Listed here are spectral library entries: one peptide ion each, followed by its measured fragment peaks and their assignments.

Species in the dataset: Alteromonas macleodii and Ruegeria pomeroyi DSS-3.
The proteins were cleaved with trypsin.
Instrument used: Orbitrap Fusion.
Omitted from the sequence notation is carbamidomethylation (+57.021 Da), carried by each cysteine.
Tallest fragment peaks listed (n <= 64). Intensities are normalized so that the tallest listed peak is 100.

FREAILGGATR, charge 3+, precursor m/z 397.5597
mz:157.06 | intensity:24
mz:157.13 | intensity:2
mz:158.09 | intensity:9 | id:y1-NH3
mz:171.11 | intensity:4 | id:LG internal
mz:173.09 | intensity:2 | id:AT internal
mz:175.07 | intensity:17
mz:175.12 | intensity:35 | id:y1
mz:177.10 | intensity:3
mz:186.09 | intensity:4 | id:GGA internal
mz:193.61 | intensity:3 | id:y4-H2O++
mz:201.12 | intensity:7
mz:203.07 | intensity:19
mz:205.10 | intensity:5
mz:215.11 | intensity:2
mz:219.15 | intensity:2
mz:238.63 | intensity:3
mz:241.13 | intensity:3
mz:252.63 | intensity:2 | id:b4++
mz:257.16 | intensity:11
mz:257.65 | intensity:2
mz:259.14 | intensity:11 | id:y2-NH3
mz:269.12 | intensity:3
mz:270.15 | intensity:2
mz:274.19 | intensity:6
mz:276.17 | intensity:10 | id:y2
mz:286.66 | intensity:2
mz:287.15 | intensity:9 | id:b2-NH3
mz:288.20 | intensity:2
mz:295.18 | intensity:10
mz:298.14 | intensity:2
mz:304.18 | intensity:6 | id:b2
mz:306.18 | intensity:8
mz:312.17 | intensity:1
mz:318.18 | intensity:3
mz:330.18 | intensity:2 | id:y3-NH3
mz:347.20 | intensity:9 | id:y3
mz:351.72 | intensity:2
mz:387.20 | intensity:2 | id:y4-NH3
mz:404.23 | intensity:20 | id:y4
mz:416.19 | intensity:3 | id:b3-NH3
mz:421.26 | intensity:13
mz:426.21 | intensity:2
mz:433.22 | intensity:13 | id:b3
mz:443.24 | intensity:3 | id:y5-H2O
mz:444.22 | intensity:5 | id:y5-NH3
mz:461.25 | intensity:100 | id:y5
mz:476.26 | intensity:18 | id:a4
mz:478.28 | intensity:99
mz:487.23 | intensity:3 | id:b4-NH3
mz:503.27 | intensity:2
mz:504.26 | intensity:43 | id:b4
mz:514.30 | intensity:6
mz:521.28 | intensity:2
mz:572.32 | intensity:2
mz:574.33 | intensity:19 | id:y6
mz:589.35 | intensity:44 | id:a5
mz:591.36 | intensity:45
mz:611.35 | intensity:4
mz:617.34 | intensity:46 | id:b5
mz:646.37 | intensity:2
mz:674.36 | intensity:2
mz:702.43 | intensity:4 | id:a6
mz:706.39 | intensity:6
mz:730.42 | intensity:2 | id:b6
Match probability: 99%

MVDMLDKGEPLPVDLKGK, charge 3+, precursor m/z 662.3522
mz:158.10 | intensity:31
mz:169.13 | intensity:16 | id:PV-CO internal
mz:183.15 | intensity:14 | id:PL-CO internal
mz:186.12 | intensity:4 | id:y2-H2O
mz:197.13 | intensity:8 | id:PV internal
mz:203.12 | intensity:100 | id:a2
mz:204.13 | intensity:11 | id:y2
mz:205.12 | intensity:4
mz:211.14 | intensity:6 | id:PL internal
mz:219.08 | intensity:9 | id:DM-CO internal
mz:226.12 | intensity:6
mz:231.12 | intensity:25 | id:b2
mz:242.19 | intensity:5 | id:LK internal
mz:244.13 | intensity:8 | id:DK internal
mz:247.07 | intensity:14 | id:DM internal
mz:296.20 | intensity:3
mz:312.15 | intensity:36 | id:PVD internal
mz:314.22 | intensity:5
mz:315.17 | intensity:4 | id:KGE internal
mz:332.23 | intensity:18 | id:y3
mz:339.20 | intensity:3
mz:346.14 | intensity:31 | id:b3
mz:357.21 | intensity:5 | id:LDK internal
mz:360.16 | intensity:7 | id:DML internal
mz:369.73 | intensity:3 | id:y7-H2O++
mz:378.73 | intensity:32 | id:y7++
mz:397.25 | intensity:10
mz:401.18 | intensity:4
mz:425.24 | intensity:19 | id:LPVD internal
mz:430.19 | intensity:5 | id:DKGE internal
mz:445.31 | intensity:18 | id:y4
mz:475.19 | intensity:5 | id:DMLD internal
mz:477.18 | intensity:4 | id:b4
mz:525.31 | intensity:5
mz:527.25 | intensity:5
mz:543.27 | intensity:5
mz:553.33 | intensity:14 | id:PVDLK internal
mz:560.34 | intensity:21 | id:y5
mz:610.36 | intensity:5 | id:PVDLKG internal
mz:628.37 | intensity:3
mz:640.33 | intensity:10
mz:640.88 | intensity:4 | id:y12++
mz:659.41 | intensity:13 | id:y6
mz:660.30 | intensity:3
mz:674.32 | intensity:4
mz:736.37 | intensity:6
mz:738.45 | intensity:4 | id:y7-H2O
mz:753.42 | intensity:3
mz:756.46 | intensity:81 | id:y7
mz:771.37 | intensity:4
mz:789.34 | intensity:12
mz:820.46 | intensity:4 | id:y15++
mz:877.97 | intensity:10 | id:y16++
mz:886.40 | intensity:15
mz:890.41 | intensity:4 | id:b8
mz:899.44 | intensity:10
mz:927.51 | intensity:3 | id:y17++
mz:966.60 | intensity:19 | id:y9
mz:991.45 | intensity:3 | id:a9
mz:999.48 | intensity:8
mz:1019.45 | intensity:25 | id:b9
mz:1113.57 | intensity:4
mz:1152.66 | intensity:10 | id:y11
mz:1229.59 | intensity:5 | id:b11
Match probability: 99%

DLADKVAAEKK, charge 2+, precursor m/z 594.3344
mz:157.13 | intensity:6
mz:175.12 | intensity:17
mz:183.08 | intensity:5
mz:183.11 | intensity:6
mz:192.08 | intensity:5
mz:200.10 | intensity:9
mz:201.12 | intensity:100 | id:a2
mz:215.10 | intensity:5
mz:226.12 | intensity:11
mz:229.12 | intensity:57 | id:b2
mz:240.13 | intensity:13
mz:244.13 | intensity:10 | id:DK internal
mz:257.20 | intensity:6 | id:y2-H2O
mz:262.15 | intensity:13
mz:275.21 | intensity:27 | id:y2
mz:284.10 | intensity:9
mz:300.15 | intensity:11 | id:b3
mz:315.17 | intensity:5 | id:ADK internal
mz:369.19 | intensity:26
mz:371.19 | intensity:6 | id:VAAE internal
mz:383.19 | intensity:16
mz:390.25 | intensity:18
mz:414.24 | intensity:8 | id:ADKV internal
mz:415.18 | intensity:8 | id:b4
mz:418.72 | intensity:11
mz:432.72 | intensity:9
mz:468.24 | intensity:16
mz:475.29 | intensity:9 | id:y4
mz:480.28 | intensity:15 | id:y9++
mz:480.78 | intensity:15 | id:y9++ 13C
mz:497.29 | intensity:7
mz:498.28 | intensity:10
mz:499.29 | intensity:16
mz:505.27 | intensity:6
mz:528.31 | intensity:6 | id:y5-H2O
mz:536.82 | intensity:10 | id:y10++
mz:544.33 | intensity:7
mz:546.32 | intensity:23 | id:y5
mz:556.17 | intensity:28
mz:585.31 | intensity:6
mz:585.83 | intensity:8 | id:parent-NH3++
mz:586.32 | intensity:6
mz:587.29 | intensity:7
mz:587.80 | intensity:7
mz:605.29 | intensity:6
mz:614.32 | intensity:7
mz:628.30 | intensity:7
mz:634.31 | intensity:13
mz:642.35 | intensity:14 | id:b6
mz:645.39 | intensity:19 | id:y6
mz:681.38 | intensity:8
mz:685.35 | intensity:6
mz:713.39 | intensity:6 | id:b7
mz:733.38 | intensity:9
mz:743.37 | intensity:7
mz:765.36 | intensity:18
mz:773.49 | intensity:12 | id:y7
mz:846.47 | intensity:7
mz:858.45 | intensity:5
mz:888.52 | intensity:16 | id:y8
mz:913.46 | intensity:6 | id:b9
mz:917.51 | intensity:11
mz:959.56 | intensity:16 | id:y9
mz:986.50 | intensity:8
Match probability: 99%

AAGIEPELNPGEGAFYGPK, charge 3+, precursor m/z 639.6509
mz:155.08 | intensity:27
mz:171.11 | intensity:15
mz:175.12 | intensity:18
mz:181.10 | intensity:8
mz:187.14 | intensity:10
mz:197.13 | intensity:9
mz:199.11 | intensity:18
mz:199.18 | intensity:9
mz:200.10 | intensity:28 | id:b3
mz:201.09 | intensity:9
mz:209.09 | intensity:8
mz:215.14 | intensity:13
mz:221.13 | intensity:50
mz:225.16 | intensity:9
mz:227.10 | intensity:50
mz:228.13 | intensity:10
mz:243.13 | intensity:10
mz:244.09 | intensity:14 | id:GEG internal
mz:244.16 | intensity:21 | id:y2
mz:249.12 | intensity:22
mz:270.18 | intensity:43
mz:284.12 | intensity:25 | id:PGE internal
mz:285.19 | intensity:34 | id:a4
mz:294.18 | intensity:9
mz:301.19 | intensity:42 | id:y3
mz:313.19 | intensity:14 | id:b4
mz:329.14 | intensity:8
mz:338.13 | intensity:21
mz:340.19 | intensity:26 | id:IEP internal
mz:341.14 | intensity:9 | id:PGEG internal
mz:355.27 | intensity:9
mz:414.24 | intensity:11 | id:a5
mz:418.24 | intensity:13
mz:437.20 | intensity:9
mz:442.23 | intensity:13 | id:b5
mz:454.23 | intensity:36 | id:PELN internal
mz:464.25 | intensity:31 | id:y4
mz:511.75 | intensity:55 | id:y10++
mz:531.33 | intensity:9
mz:577.31 | intensity:12
mz:611.32 | intensity:24 | id:y5
mz:629.32 | intensity:10
mz:644.41 | intensity:11
mz:668.33 | intensity:14 | id:b7
mz:682.36 | intensity:12 | id:y6
mz:706.35 | intensity:9
mz:707.35 | intensity:10
mz:708.35 | intensity:17
mz:739.38 | intensity:69 | id:y7
mz:773.45 | intensity:16
mz:781.41 | intensity:9 | id:b8
mz:793.39 | intensity:30
mz:798.37 | intensity:13
mz:836.45 | intensity:10
mz:850.41 | intensity:11 | id:y8-H2O
mz:868.42 | intensity:33 | id:y8
mz:894.43 | intensity:77
mz:925.44 | intensity:55 | id:y9
mz:958.53 | intensity:21
mz:1007.52 | intensity:22
mz:1022.49 | intensity:100 | id:y10
mz:1029.57 | intensity:33
mz:1082.53 | intensity:7
mz:1136.53 | intensity:12 | id:y11
Match probability: 99%

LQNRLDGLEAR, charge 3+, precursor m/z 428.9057
mz:158.09 | intensity:21 | id:y1-NH3
mz:169.10 | intensity:8
mz:173.13 | intensity:29
mz:175.12 | intensity:67 | id:y1
mz:183.11 | intensity:9
mz:186.09 | intensity:9
mz:186.12 | intensity:6
mz:187.14 | intensity:41
mz:190.08 | intensity:6
mz:197.13 | intensity:8
mz:201.12 | intensity:23
mz:208.10 | intensity:8
mz:212.10 | intensity:6
mz:215.14 | intensity:12
mz:225.12 | intensity:12 | id:b2-NH3
mz:229.13 | intensity:11 | id:y2-NH3
mz:242.15 | intensity:11 | id:b2
mz:246.16 | intensity:100 | id:y2
mz:254.12 | intensity:10
mz:255.15 | intensity:6
mz:257.12 | intensity:6
mz:301.11 | intensity:14
mz:340.16 | intensity:6
mz:365.16 | intensity:6
mz:371.24 | intensity:6
mz:372.15 | intensity:12
mz:375.20 | intensity:26 | id:y3
mz:382.18 | intensity:8
mz:394.23 | intensity:15
mz:399.21 | intensity:7 | id:QNR internal
mz:417.26 | intensity:31
mz:486.77 | intensity:11
mz:488.29 | intensity:59
mz:498.34 | intensity:9
mz:499.26 | intensity:18 | id:NRLD internal
mz:504.30 | intensity:21
mz:512.30 | intensity:6 | id:b4
mz:513.28 | intensity:6 | id:y9-H2O++
mz:513.77 | intensity:11 | id:y9-NH3++
mz:522.28 | intensity:89 | id:y9++
mz:545.30 | intensity:61 | id:y5
mz:568.80 | intensity:12
mz:577.31 | intensity:18 | id:y10-H2O++
mz:577.80 | intensity:75 | id:y10-NH3++
mz:586.31 | intensity:94 | id:y10++
mz:601.38 | intensity:34
mz:603.37 | intensity:14
mz:610.30 | intensity:13
mz:613.37 | intensity:28
mz:627.32 | intensity:18
mz:660.33 | intensity:27 | id:y6
mz:667.32 | intensity:8
mz:672.41 | intensity:41
mz:690.40 | intensity:44
mz:770.42 | intensity:6
mz:773.41 | intensity:15 | id:y7
mz:780.40 | intensity:6 | id:b7-NH3
mz:787.45 | intensity:6
mz:797.43 | intensity:12 | id:b7
mz:798.41 | intensity:19
mz:857.49 | intensity:20
mz:909.45 | intensity:11
mz:926.47 | intensity:13
mz:972.52 | intensity:31
Match probability: 99%